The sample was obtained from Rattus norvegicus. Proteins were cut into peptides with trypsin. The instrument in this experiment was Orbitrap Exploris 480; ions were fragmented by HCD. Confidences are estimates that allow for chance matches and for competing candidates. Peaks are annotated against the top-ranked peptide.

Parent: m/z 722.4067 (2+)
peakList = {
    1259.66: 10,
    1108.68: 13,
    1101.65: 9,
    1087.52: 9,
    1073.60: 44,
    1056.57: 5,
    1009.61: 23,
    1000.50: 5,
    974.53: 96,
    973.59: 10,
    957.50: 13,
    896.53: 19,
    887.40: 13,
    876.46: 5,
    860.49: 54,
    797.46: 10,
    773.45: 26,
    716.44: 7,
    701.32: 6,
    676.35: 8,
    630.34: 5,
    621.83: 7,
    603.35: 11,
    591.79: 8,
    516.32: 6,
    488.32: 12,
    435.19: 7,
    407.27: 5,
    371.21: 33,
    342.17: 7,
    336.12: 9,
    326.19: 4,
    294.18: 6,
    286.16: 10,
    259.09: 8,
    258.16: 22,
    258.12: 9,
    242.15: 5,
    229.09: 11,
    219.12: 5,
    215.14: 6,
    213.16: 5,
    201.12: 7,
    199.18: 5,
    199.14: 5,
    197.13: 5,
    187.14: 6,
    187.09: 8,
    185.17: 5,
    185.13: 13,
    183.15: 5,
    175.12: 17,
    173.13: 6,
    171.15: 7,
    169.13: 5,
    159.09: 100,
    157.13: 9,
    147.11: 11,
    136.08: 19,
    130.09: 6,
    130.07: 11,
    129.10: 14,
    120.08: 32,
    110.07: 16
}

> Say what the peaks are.
y1 +R 175.12; y4 +SIL 488.32; y5 +D 603.35; y7 +GL 773.45; y8 +S 860.49; y9 +N 974.53; y10 +V 1073.60; y11++ +W 630.34; b2 +LA 185.13; b3 +W 371.21; y9-NH3 957.50; y10-NH3 1056.57; y11-NH3++ 621.83; a2 157.13; internal-SI-CO 173.13; internal-SI 201.12; internal-AW 258.12; internal-WV-CO 258.16; internal-WV 286.16; immonium W 159.09

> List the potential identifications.
  LAWVNSGLDSILR | almost certain
Another precursor seems to contribute: TSM[Oxidation]VLVNYLLFK (2+), giving y1 147.11; y2 294.18; b3 336.12; y3 407.27; b4 435.19; y6 797.46; y7 896.53; y8 1009.61; y9 1108.68